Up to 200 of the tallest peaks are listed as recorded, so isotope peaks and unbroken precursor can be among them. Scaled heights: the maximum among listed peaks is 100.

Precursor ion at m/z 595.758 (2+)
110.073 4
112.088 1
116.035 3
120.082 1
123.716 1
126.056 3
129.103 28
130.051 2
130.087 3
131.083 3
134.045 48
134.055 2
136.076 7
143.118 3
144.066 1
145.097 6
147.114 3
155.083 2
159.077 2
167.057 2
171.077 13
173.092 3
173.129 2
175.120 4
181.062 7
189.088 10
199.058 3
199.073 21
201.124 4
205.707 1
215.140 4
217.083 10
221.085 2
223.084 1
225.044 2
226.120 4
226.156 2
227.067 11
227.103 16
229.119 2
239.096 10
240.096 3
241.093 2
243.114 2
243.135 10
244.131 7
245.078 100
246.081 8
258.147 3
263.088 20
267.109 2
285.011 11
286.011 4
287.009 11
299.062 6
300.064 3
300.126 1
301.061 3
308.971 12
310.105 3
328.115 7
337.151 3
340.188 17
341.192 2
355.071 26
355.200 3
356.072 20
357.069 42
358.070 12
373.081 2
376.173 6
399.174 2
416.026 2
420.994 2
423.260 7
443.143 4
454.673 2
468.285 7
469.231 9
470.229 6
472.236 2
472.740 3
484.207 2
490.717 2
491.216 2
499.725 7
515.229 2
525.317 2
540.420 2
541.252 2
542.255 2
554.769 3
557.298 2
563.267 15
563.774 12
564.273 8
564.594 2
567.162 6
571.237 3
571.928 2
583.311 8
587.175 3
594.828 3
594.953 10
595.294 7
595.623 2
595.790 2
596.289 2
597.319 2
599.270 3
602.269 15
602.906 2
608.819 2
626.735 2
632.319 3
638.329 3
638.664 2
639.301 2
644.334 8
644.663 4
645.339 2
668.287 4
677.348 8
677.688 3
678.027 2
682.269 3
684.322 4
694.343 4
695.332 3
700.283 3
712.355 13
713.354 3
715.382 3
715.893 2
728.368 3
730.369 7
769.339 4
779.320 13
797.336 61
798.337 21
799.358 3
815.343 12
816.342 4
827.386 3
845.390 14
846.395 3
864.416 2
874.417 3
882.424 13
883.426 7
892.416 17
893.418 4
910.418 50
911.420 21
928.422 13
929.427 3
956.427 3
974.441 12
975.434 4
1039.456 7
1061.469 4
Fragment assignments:
134.045: y1
263.088: y2
376.173: y3
602.269: y5
730.369: y6
845.390: y7
974.441: y8
1061.469: y9
217.083: b2
815.343: b7
928.422: b8
116.035: y1-18
245.078: y2-18
712.355: y6-18
827.386: y7-18
956.427: y8-18
199.073: b2-18
328.115: b3-18
443.143: b4-18
571.237: b5-18
668.287: b6-18
797.336: b7-18
399.174: b7-18(2+)
910.418: b8-18
1039.456: b9-18
189.088: a2
215.140: internal-EI-28
226.156: internal-KP
227.103: internal-PE
243.135: internal-EI
244.131: internal-DK
340.188: internal-PEI
355.200: internal-KPE
468.285: internal-KPEI
469.231: internal-PEIE
470.229: internal-EDKP
246.081: y2-18 iso1
341.192: internal-PEI iso1
713.354: y6-18 iso1
798.337: b7-18 iso1
816.342: b7 iso1
846.395: y7 iso1
911.420: b8-18 iso1
929.427: b8 iso1
Best match: ESEDKPEIED, probability 99%
Cleavages seen: 8 of 9
Taxon: Homo sapiens
Stretches of unproven order: P6-E7

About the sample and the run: The material is from Homo sapiens. How were the ions fragmented? By HCD.